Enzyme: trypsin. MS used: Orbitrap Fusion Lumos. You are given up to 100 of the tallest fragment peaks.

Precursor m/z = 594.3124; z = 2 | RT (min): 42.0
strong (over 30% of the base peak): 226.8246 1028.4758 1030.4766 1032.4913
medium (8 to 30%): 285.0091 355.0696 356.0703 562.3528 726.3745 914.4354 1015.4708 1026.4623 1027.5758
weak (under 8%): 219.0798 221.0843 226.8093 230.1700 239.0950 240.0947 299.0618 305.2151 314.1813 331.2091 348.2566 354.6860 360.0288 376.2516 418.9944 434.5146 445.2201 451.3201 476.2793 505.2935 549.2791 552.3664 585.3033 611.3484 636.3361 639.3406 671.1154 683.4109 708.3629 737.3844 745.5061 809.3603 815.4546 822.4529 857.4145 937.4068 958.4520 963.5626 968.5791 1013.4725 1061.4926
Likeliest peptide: (+304.21)-GNYSMGVR
Reliability: probable, 90%
PTMs: a TMTpro tag on the N-terminus
Formula: C44[13C]7H83N13[15N]2O15S
Error: +1.1 ppm
Cleavages seen: 5 of 7
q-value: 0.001
Precursor neutral mass: 1186.610 Da
Marked peaks: 331.2091 is y3, 549.2791 is y5, 476.2793 is b2, 639.3406 is b3, 726.3745 is b4, 857.4145 is b5, 914.4354 is b6, 314.1813 is y3-17, 445.2201 is y4-17, 809.3603 is y7-17, 708.3629 is b4-18, 611.3484 is a3, 585.3033 is precursor-18^2, 305.2151 is whole tag